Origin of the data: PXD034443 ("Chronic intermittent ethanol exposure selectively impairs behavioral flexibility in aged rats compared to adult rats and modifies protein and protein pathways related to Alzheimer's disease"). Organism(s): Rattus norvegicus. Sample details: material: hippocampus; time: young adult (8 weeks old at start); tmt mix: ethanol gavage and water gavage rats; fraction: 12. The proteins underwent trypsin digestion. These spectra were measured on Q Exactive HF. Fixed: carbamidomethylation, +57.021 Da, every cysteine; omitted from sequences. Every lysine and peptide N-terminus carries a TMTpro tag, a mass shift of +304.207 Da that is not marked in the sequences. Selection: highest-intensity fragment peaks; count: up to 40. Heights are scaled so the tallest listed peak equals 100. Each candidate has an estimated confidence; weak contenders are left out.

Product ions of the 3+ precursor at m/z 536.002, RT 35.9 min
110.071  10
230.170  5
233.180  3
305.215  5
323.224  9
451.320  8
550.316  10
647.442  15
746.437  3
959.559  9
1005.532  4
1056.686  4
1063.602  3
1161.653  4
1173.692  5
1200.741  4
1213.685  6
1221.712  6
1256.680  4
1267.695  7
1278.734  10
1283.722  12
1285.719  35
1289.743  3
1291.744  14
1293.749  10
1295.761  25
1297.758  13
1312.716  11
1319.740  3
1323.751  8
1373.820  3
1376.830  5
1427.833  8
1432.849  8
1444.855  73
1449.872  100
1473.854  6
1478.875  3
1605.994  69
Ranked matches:
#1 TGSPVGRPVK [90%]
Mods: only the fixed ones
Matched intensity: 23%
Backbone bonds with an ion: 5 of 9
Protein match: Protein FAM234B (Fam234b, D3ZWJ9)
Taxon: Rattus norvegicus
Measured neutral mass: 1604.984 Da
Order not fixed by the main ion series: G2-S3, P4-V5, G6-R7, P8-V9
Matched peaks: 451.320 y1, 647.442 y3, 1056.686 y7, 1200.741 y9, 550.316 b3, 746.437 b5, 959.559 b7, 1605.994 parent, 305.215 intact tag